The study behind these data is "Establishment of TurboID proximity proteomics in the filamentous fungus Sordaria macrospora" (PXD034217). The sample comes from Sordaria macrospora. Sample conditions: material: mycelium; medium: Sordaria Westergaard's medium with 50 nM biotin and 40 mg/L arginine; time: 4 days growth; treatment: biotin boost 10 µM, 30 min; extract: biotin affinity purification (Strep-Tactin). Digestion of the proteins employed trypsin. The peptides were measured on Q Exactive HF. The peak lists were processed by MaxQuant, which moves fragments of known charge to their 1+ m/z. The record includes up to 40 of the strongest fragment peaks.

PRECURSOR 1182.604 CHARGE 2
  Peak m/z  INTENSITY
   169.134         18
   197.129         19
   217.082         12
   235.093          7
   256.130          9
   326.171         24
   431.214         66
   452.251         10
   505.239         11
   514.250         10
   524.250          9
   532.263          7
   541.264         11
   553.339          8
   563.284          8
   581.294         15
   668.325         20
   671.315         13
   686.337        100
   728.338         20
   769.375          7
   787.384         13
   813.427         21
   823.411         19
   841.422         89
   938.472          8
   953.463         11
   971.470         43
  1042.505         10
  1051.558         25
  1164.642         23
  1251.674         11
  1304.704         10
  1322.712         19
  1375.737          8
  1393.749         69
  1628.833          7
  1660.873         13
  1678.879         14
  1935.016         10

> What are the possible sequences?
1) LGHSEFGLPILSAAPSTPGTPVES [99%]

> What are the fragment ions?
235.093	y(2)
431.214	y(4)
532.263	y(5)
686.337	y(7)
787.384	y(8)
971.470	y(10)
1042.505	y(11)
524.250	b(5)
671.315	b(6)
728.338	b(7)
841.422	b(8)
938.472	b(9)
1051.558	b(10)
1164.642	b(11)
1251.674	b(12)
1322.712	b(13)
1393.749	b(14)
1678.879	b(17)
217.082	y(2)-H2O
514.250	y(5)-H2O
668.325	y(7)-H2O
769.375	y(8)-H2O
953.463	y(10)-H2O
823.411	b(8)-H2O
1304.704	b(13)-H2O
1375.737	b(14)-H2O
1660.873	b(17)-H2O
813.427	a(8)
169.134	PV-CO internal
197.129	PV internal
256.130	APS internal
326.171	PVE internal
452.251	PGTPV internal
541.264	PSTPGT internal
581.294	PGTPVE internal